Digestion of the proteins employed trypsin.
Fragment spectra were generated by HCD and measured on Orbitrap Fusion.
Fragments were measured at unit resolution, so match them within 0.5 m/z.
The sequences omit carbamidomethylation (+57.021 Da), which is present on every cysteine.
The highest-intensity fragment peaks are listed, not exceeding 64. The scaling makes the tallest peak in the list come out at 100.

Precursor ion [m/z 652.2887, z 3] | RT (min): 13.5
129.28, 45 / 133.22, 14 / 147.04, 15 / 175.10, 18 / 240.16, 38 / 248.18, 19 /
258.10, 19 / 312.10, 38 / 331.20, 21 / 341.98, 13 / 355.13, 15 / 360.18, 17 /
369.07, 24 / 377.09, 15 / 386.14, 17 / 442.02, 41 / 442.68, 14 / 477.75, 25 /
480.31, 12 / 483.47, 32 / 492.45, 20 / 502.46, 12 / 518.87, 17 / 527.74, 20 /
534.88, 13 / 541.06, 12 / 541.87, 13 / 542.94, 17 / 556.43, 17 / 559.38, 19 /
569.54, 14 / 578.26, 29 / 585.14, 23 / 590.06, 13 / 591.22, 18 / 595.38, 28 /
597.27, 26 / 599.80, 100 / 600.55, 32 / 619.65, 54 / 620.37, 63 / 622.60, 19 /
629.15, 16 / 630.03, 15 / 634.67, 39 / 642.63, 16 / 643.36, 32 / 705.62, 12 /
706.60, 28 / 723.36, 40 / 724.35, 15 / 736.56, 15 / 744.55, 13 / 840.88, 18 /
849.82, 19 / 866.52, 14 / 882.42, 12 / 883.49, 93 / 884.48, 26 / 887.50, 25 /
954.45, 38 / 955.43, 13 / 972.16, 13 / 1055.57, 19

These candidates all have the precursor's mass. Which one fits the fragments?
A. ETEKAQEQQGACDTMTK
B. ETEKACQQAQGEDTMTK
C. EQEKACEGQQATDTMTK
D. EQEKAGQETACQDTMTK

Best fit: D
Matched ions (b and y): 11 for A, 8 for B, 9 for C and 16 for D.

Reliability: 99%
Fragment ions: 883.49 is y7, 723.36 is y6, 954.45 is y8, 240.16 is b2-H2O, 643.36 is b6, 578.26 is y5-NH3, 595.38 is y5, 884.48 is y7 isotope, 477.75 is y8++, 492.45 is b9-H2O++, 248.18 is y2, 258.10 is b2 or b4++, 1055.57 is y9, 386.14 is b7++, 724.35 is y6 isotope, 147.04 is y1, 955.43 is y8 isotope, 882.42 is b8-H2O, 480.31 is y4